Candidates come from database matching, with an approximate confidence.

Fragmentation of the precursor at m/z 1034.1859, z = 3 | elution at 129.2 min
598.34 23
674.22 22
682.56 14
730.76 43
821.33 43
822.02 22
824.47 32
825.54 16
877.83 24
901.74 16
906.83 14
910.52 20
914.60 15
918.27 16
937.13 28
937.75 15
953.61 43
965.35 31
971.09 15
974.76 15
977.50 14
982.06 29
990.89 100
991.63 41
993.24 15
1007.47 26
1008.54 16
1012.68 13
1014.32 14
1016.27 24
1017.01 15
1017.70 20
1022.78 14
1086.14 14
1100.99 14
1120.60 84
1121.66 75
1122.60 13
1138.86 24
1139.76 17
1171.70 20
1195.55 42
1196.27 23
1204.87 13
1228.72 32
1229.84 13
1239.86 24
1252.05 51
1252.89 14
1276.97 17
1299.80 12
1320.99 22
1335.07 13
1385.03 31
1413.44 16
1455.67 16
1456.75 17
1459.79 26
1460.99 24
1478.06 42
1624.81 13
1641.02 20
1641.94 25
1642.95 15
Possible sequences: no confident match
Measured neutral mass: 3099.536 Da

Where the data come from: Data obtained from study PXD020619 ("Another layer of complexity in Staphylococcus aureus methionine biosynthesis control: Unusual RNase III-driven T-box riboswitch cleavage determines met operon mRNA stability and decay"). organism=Staphylococcus aureus subsp. aureus str. Newman. Peptides were produced with trypsin as the protease. Peptide fragmentation: CID. MS2 resolution: low (0.5 m/z tolerance).